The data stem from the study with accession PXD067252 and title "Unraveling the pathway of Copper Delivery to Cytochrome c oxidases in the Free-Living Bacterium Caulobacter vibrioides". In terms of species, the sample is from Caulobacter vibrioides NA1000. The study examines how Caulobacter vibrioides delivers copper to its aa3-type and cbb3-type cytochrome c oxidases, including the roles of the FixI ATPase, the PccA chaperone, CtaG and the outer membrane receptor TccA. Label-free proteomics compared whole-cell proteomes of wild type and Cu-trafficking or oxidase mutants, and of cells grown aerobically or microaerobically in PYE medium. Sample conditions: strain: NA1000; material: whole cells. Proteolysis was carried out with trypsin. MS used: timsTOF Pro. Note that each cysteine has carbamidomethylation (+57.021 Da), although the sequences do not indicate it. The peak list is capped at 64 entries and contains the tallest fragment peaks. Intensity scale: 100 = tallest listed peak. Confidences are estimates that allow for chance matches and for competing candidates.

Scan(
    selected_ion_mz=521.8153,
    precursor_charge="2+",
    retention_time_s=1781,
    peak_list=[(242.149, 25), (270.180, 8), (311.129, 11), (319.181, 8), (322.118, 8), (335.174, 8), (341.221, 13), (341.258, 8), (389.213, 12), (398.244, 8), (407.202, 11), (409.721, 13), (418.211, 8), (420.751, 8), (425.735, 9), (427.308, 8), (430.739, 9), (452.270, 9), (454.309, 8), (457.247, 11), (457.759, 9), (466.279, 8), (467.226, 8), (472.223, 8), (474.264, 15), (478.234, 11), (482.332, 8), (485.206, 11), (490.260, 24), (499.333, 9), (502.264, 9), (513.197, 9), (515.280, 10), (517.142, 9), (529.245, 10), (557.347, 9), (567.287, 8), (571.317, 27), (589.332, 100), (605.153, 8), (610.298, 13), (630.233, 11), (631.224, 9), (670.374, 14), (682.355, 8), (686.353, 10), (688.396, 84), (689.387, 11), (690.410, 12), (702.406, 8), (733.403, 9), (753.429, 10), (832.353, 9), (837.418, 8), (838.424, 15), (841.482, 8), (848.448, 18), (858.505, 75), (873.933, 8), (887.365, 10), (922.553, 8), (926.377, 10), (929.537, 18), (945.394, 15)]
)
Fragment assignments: y4 389.213 | y5 490.260 | y6 589.332 | y7 688.396 | y9 858.505 | y10 929.537 | b3 242.149 | y6-H2O 571.317 | y9-NH3 841.482 | y9-H2O²⁺ 420.751 | int. GLV 270.180
Proposed peptide: LAGLVVTANGK [high]
Mods: none; Calculated monoisotopic mass: 1041.6182 Da; Cleavages seen: 7 of 10; Organism: Caulobacter vibrioides; Measured neutral mass: 1041.616 Da; Stretches of unproven order: A8-K11